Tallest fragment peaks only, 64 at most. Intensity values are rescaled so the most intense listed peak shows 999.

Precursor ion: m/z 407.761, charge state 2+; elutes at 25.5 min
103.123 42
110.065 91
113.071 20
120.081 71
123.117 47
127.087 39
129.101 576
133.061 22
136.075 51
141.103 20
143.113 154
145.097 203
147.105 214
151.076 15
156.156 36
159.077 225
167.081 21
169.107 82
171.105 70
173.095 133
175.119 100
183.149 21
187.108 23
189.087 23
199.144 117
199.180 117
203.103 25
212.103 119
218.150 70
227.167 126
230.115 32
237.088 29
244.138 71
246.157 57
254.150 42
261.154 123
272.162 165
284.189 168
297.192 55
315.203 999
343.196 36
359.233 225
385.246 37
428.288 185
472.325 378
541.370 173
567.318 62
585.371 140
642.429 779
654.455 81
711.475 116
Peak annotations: 175.119 -> y1 +R, 246.157 -> y2 +A, 472.325 -> y4 +LL, 642.429 -> y6 +GL, 173.095 -> b2 +AT, 230.115 -> b3 +G, 343.196 -> b4 +L, 212.103 -> b3-H2O, 145.097 -> a2, 315.203 -> a4, 254.150 -> internal TGL-H2O, 272.162 -> internal TGL, 385.246 -> internal TGLL
Rank 1: ATGLLLAR (confidence 45%); else ATGLLIAR (confidence 45%)
Leucine and isoleucine cannot be told apart here.
Precursor neutral mass: 813.507 Da

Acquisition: Digestion enzyme: trypsin.